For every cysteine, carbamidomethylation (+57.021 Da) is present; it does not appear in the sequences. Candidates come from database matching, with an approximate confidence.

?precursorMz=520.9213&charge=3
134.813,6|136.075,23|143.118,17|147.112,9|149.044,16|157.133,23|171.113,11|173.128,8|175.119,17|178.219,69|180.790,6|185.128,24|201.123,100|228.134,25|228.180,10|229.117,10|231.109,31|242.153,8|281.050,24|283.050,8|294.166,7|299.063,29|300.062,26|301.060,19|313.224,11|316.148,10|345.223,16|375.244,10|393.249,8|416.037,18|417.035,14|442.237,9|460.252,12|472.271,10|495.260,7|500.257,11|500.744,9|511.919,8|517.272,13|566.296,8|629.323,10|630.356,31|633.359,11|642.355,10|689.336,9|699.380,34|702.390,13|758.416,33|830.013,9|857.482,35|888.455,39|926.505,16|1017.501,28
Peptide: DISDIEGEK(gg)DGIR (99%)
PTMs: a diglycine remnant of ubiquitin on K9; Share of listed intensity explained: 27%; Cleavages seen: 8 of 12; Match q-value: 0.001; Protein's organism: Homo sapiens; Measured neutral mass: 1559.742 Da; Residues whose order the peaks leave open: D1-I2, D4-I5, G7-E8, G11-I12
Peak annotations:
175.119: y1 +R
345.223: y3 +GI
460.252: y4 +D
702.390: y5 +K(gg)
888.455: y7 +GE
1017.501: y8 +E
229.117: b2 +DI
316.148: b3 +S
442.237: y4-H2O
500.744: y8-NH3++
201.123: a2
Probably mixed in: AIVQLVNER, 2+, precursor 521.31. Ions: b2 185.128, y4 517.272, y5 630.356, y6 758.416, y7 857.482

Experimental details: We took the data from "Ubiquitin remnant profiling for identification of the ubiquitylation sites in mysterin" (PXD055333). Sample from Homo sapiens. Sample details: strain: HEK293T; material: cells; genotype: mysterin RING finger and ATPase mutant (H4014N/K2426A/K2775A) overexpression; extract: K-ε-GG ubiquitin remnant peptide enrichment. Digest: trypsin. Spectra were acquired by HCD fragmentation; the instrument was Orbitrap Fusion Lumos.